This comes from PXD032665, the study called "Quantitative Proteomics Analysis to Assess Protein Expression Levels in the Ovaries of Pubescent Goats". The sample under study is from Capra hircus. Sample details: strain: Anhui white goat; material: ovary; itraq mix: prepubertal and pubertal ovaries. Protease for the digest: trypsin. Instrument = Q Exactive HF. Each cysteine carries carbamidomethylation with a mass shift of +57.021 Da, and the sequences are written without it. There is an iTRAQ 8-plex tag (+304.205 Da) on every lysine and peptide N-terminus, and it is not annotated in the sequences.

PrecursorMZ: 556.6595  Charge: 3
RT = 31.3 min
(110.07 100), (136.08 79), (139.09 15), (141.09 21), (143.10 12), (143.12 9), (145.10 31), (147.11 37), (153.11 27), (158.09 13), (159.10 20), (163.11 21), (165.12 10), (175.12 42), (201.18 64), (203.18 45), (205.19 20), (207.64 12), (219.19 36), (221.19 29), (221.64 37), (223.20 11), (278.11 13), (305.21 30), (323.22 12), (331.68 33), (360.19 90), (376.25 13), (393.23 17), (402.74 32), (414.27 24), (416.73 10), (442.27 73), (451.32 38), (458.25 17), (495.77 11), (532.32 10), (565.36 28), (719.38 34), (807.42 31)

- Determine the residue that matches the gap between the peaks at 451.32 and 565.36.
  The spacing of 114.04 matches asparagine (N), whose residue mass is 114.04.

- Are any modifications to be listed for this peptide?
  Modifications to report: none.

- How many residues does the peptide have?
  Residue count: 10.

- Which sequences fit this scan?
  HYGGLTGLNK
Probability: 99%
Lower-ranked matches: -

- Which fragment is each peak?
  110.07  immonium H
136.08  immonium Y
221.64  b1++
278.11  internal-YGG
331.68  b3++
360.19  b4++
414.27  a1
416.73  b5++
442.27  b1
451.32  y1
458.25  b6-H2O++
495.77  b7++
532.32  y8++
565.36  y2
719.38  b4

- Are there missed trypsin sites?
  Count: 0.